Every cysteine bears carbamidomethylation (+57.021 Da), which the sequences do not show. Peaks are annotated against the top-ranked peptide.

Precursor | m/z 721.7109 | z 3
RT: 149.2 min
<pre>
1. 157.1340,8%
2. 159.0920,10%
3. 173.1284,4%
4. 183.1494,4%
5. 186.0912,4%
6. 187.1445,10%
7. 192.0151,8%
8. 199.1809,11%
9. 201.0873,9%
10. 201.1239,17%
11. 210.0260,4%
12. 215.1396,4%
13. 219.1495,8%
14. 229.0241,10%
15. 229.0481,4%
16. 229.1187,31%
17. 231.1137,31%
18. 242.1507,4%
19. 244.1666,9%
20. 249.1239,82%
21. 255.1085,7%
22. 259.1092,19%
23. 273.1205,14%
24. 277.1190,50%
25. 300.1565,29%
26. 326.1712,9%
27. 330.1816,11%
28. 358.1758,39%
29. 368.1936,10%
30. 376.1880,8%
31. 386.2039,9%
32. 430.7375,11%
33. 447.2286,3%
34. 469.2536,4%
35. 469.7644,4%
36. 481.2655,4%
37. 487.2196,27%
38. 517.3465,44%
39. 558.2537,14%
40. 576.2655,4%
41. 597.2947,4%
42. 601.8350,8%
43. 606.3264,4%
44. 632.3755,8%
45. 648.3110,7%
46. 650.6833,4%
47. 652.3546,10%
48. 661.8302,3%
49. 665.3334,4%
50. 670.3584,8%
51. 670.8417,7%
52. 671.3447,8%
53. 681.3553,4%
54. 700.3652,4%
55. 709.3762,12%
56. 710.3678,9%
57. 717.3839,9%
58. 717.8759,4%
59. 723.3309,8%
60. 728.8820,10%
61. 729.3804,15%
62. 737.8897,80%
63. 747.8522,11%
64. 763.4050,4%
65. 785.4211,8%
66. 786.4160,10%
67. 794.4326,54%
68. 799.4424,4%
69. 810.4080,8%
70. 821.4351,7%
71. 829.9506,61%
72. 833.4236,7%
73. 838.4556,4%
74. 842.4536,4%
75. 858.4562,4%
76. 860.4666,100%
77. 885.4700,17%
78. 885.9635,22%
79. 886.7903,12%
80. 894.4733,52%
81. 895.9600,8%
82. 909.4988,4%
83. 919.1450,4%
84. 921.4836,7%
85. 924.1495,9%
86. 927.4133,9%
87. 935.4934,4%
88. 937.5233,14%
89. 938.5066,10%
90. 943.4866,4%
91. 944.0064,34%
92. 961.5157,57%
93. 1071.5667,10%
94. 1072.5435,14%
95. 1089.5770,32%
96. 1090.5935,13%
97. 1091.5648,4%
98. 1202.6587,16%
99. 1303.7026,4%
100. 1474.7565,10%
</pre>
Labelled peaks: internal TL-CO 187.1445, internal EA 201.0873, internal VE-CO 201.1239, internal TL 215.1396, internal VE 229.1187, internal LQ 242.1507, a2+ 249.1239, internal GNT-H2O 255.1085, b2-H2O+ 259.1092, internal GNT 273.1205, b2+ 277.1190, internal VEA 300.1565, b3-H2O+ 358.1758, b3+ 376.1880, internal IGNT 386.2039, y7++ 430.7375, y8++ 481.2655, b4-H2O+ 487.2196, y4+ 517.3465, b5-H2O+ 558.2537, b5+ 576.2655, y10++ 601.8350, y5+ 632.3755, y11++ 652.3546, b6-H2O+ 671.3447, y12++ 709.3762, y13-H2O++ 728.8820, y13-NH3++ 729.3804, y13++ 737.8897, y14-H2O++ 785.4211, y14++ 794.4326, y15-NH3++ 821.4351, y15++ 829.9506, y7-H2O+ 842.4536, y7+ 860.4666, y16-H2O++ 885.4700, y16-NH3++ 885.9635, y16++ 894.4733, y17-NH3++ 935.4934, y17++ 944.0064, y8+ 961.5157, y9-H2O+ 1071.5667, y9-NH3+ 1072.5435, y9+ 1089.5770, y10+ 1202.6587, y11+ 1303.7026, y13+ 1474.7565
Proposed peptides: {"EFVEAIGNTLQTPMDTRLK": "very strong"}
Formula: C94H155N25O31S
Theoretical neutral mass: 2162.1042 Da
Precursor error: +3.1 ppm
Share of listed intensity explained: 74%
Precursor neutral mass: 2162.111 Da
Order not shown by the fragments: E1-F2, P13-M14, T16-K19

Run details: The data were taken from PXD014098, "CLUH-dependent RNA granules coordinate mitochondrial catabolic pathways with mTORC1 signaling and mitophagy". The sample was sourced from Mus musculus. Recorded for this sample: material: primary hepatocytes; genotype: liver-specific Cluh knockout. Cleavage enzyme: trypsin. Data were collected with HCD fragmentation on Q Exactive.